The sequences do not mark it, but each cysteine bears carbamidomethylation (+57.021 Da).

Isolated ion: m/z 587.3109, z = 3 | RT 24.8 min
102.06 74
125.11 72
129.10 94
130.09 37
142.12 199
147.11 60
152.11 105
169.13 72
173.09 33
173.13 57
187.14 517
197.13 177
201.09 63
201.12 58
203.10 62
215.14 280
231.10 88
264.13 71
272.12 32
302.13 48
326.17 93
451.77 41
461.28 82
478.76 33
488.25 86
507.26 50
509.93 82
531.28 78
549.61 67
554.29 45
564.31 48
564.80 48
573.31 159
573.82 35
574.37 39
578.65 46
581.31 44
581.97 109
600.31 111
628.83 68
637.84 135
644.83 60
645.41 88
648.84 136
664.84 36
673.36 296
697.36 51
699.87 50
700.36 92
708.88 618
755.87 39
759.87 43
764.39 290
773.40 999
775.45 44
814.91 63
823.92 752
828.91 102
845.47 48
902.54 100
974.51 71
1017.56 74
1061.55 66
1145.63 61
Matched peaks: 102.06 imm E | 129.10 y1-H2O+ | 130.09 y1-NH3+ | 147.11 y1+ | 173.09 internal EA-CO | 187.14 a2+ | 197.13 b2-H2O+ | 201.09 internal EA | 201.12 y2-NH3+ | 203.10 internal TE-CO | 215.14 b2+ | 231.10 internal TE | 272.12 internal EAA | 302.13 internal TEA | 326.17 b3-H2O+ | 451.77 y8++ | 461.28 y4+ | 549.61 y15+++ | 564.31 y10-H2O++ | 564.80 y10-NH3++ | 581.31 p-H2O+++ | 628.83 y11-H2O++ | 637.84 y11++ | 645.41 y6+ | 664.84 y12-NH3++ | 673.36 y12++ | 699.87 y13-H2O++ | 700.36 y13-NH3++ | 708.88 y13++ | 764.39 y14-H2O++ | 773.40 y14++ | 814.91 y15-H2O++ | 823.92 y15++ | 902.54 y8+ | 1017.56 y9+ | 1145.63 y10+
Proposed peptides:
* LTEAAEQN[Deamidated]KEAIRSAK (0.98)
Chemical formula: C73H126N22O28 | Share of listed intensity explained: 73% | Bonds covered: 11 of 15 | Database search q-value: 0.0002 | Protein: Neurofilament medium polypeptide (NEFM, P07197) | Protein positions: 299-314 | Protein's organism: Homo sapiens | Residues the ladder does not order: K9-E10, A11-I12, R13-A15

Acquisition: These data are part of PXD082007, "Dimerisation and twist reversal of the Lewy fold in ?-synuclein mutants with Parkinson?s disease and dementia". Source organism: Homo sapiens. Conditions of this sample: material: brain; extract: sarkosyl-insoluble fraction; method: label-free LC-MS/MS, Q Exactive Plus. Protease: trypsin. Fragmented using HCD.